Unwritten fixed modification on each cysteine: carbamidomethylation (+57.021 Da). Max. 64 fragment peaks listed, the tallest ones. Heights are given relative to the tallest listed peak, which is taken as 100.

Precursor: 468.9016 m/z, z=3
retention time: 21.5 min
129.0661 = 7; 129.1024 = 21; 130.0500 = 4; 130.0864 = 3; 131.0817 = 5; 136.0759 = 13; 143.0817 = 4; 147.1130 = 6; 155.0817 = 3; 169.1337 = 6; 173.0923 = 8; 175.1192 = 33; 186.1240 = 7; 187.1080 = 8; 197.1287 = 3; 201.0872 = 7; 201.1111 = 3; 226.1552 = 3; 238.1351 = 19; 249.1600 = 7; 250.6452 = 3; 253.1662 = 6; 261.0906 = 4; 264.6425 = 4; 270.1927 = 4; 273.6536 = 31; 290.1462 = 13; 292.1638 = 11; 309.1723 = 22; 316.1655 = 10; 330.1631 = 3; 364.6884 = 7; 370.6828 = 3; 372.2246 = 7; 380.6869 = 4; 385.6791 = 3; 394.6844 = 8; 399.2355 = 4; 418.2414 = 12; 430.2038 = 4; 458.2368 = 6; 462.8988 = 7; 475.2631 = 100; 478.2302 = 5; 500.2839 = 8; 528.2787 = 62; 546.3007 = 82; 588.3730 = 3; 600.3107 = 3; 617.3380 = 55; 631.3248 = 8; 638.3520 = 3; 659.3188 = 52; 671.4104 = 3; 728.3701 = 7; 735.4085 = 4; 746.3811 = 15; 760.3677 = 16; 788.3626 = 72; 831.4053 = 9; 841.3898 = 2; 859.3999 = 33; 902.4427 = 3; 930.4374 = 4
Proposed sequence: LREEMEAAGKDR, confident
Molecular formula: C56H97N19O21S
Precursor mass error: +0.2 ppm
Backbone bonds with an ion: 10 of 11
Species: Sulfurospirillum multivorans
Observed mass: 1403.683 Da
Peaks accounted for:
- 175.1192: y1
- 290.1462: y2
- 418.2414: y3
- 475.2631: y4
- 238.1351: y4++
- 546.3007: y5
- 273.6536: y5++
- 617.3380: y6
- 309.1723: y6++
- 746.3811: y7
- 270.1927: b2
- 399.2355: b3
- 528.2787: b4
- 264.6425: b4++
- 659.3188: b5
- 330.1631: b5++
- 788.3626: b6
- 394.6844: b6++
- 859.3999: b7
- 430.2038: b7++
- 930.4374: b8
- 201.1111: y3-NH3++
- 458.2368: y4-NH3
- 600.3107: y6-NH3
- 728.3701: y7-H2O
- 364.6884: y7-H2O++
- 253.1662: b2-NH3
- 385.6791: b6-H2O++
- 841.3898: b7-H2O
- 500.2839: a4
- 631.3248: a5
- 760.3677: a6
- 831.4053: a7
- 902.4427: a8
- 462.8988: precursor-H2O+++
- 129.0661: int. AG
- 143.0817: int. AA
- 173.0923: int. EA-CO
- 186.1240: int. GK
- 201.0872: int. EA
- 261.0906: int. EM

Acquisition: Species listed for the study: Sulfurospirillum multivorans and Sulfurospirillum cavolei NBRC 109482. The sample: material: cells; extract: crude extract, short SDS gel cleanup. Cleavage enzyme: trypsin. The peptide ions were fragmented by HCD; the mass spectrometer was Orbitrap Fusion.